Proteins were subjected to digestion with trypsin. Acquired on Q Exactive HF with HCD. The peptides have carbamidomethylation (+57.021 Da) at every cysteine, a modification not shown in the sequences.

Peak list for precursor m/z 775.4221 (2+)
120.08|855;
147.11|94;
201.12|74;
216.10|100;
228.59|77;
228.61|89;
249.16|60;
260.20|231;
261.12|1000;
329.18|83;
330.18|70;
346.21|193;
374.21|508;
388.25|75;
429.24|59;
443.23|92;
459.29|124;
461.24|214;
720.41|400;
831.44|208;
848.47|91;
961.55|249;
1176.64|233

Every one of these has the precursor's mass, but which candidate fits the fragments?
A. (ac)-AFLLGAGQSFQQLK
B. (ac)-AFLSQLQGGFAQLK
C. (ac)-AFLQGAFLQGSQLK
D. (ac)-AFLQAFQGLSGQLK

Candidate B.

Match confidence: high, 99%
Peak annotations: 261.12: b2, 120.08: F immonium, 374.21: b3, 720.41: y7, 961.55: y9, 1176.64: y11, 260.20: y2, 461.24: b4, 831.44: y8-NH3, 346.21: a3, 459.29: y4, 216.10: int(SQ), 147.11: y1, 443.23: b4-H2O, 848.47: y8, 329.18: int(LSQ), 388.25: y3, 201.12: int(LS)